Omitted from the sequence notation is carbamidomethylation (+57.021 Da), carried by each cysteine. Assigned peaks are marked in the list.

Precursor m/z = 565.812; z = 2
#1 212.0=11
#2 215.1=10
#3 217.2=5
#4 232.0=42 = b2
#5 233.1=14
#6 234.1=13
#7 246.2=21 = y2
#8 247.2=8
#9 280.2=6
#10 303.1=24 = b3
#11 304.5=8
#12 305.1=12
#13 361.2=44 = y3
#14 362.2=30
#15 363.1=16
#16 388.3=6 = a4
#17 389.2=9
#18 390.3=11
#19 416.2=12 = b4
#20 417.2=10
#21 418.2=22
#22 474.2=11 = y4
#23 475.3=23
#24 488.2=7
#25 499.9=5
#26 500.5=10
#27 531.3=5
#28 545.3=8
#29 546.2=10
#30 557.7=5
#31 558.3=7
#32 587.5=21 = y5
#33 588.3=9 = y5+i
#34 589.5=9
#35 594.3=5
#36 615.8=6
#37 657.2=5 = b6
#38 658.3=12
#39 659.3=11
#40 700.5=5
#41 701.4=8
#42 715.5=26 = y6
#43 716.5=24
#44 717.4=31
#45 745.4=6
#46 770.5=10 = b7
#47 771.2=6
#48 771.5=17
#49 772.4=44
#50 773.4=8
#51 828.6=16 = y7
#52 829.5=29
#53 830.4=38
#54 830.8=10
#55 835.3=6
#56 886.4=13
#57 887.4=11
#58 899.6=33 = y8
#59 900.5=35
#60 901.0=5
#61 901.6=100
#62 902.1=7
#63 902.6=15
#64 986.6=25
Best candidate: ACAIQILDVK
P(correct): 0.99
PTMs: only the fixed ones; Explained intensity: 27%; Backbone bonds with an ion: 7 of 9; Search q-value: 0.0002; From protein: 60S ribosomal protein L18a (AB1Y20_003083, A0AB34JCL2); Protein positions: 138-147; Species: Prymnesium parvum; Measured neutral mass: 1129.609 Da; Order taken from the database: A1-C2, V9-K10

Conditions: Sample organism: Prymnesium parvum. Sample conditions: strain: 12B1; material: lyophilized cell pellet; extract: tryptic peptides (urea/SDS lysate). The digest was prepared with trypsin. Mass spectrometer Orbitrap Fusion, fragmentation CID. The fragment scans are low resolution (about ±0.5 m/z).